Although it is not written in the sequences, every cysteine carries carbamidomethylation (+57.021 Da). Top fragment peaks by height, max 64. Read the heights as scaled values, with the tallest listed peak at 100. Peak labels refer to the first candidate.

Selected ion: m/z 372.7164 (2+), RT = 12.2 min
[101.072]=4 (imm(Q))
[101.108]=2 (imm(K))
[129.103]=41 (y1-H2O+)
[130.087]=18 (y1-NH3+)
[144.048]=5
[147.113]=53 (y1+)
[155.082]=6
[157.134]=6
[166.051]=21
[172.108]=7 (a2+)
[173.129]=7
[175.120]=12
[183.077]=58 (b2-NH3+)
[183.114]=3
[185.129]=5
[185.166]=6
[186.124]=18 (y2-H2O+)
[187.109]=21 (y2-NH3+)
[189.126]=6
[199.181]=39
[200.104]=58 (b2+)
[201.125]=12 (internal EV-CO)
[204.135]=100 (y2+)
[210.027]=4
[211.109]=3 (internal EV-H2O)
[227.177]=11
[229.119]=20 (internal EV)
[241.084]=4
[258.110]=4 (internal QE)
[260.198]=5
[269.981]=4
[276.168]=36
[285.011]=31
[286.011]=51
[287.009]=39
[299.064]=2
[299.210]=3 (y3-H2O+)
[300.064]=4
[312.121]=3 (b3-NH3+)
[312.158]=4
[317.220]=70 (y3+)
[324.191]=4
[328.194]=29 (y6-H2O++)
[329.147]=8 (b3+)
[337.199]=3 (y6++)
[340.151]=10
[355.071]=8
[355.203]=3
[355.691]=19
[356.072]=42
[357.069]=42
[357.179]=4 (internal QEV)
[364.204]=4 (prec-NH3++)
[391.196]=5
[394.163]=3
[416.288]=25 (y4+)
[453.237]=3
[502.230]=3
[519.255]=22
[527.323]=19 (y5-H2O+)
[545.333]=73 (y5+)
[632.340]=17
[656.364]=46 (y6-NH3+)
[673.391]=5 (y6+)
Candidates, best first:
- AQEVLGK, confident
Chemical formula: C32H57N9O11
Theoretical neutral mass: 743.4178 Da
Bonds covered: 6 of 6
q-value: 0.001
Measured neutral mass: 743.418 Da
Order not shown by the fragments: none

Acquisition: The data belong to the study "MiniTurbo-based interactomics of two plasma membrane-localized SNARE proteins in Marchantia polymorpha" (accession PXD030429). Sample organism: Marchantia polymorpha. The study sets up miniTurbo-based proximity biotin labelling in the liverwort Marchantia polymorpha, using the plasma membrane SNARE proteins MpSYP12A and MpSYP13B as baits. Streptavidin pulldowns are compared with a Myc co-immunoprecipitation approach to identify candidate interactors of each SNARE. The protease here was trypsin. Note that the data were acquired on Q Exactive with HCD fragmentation.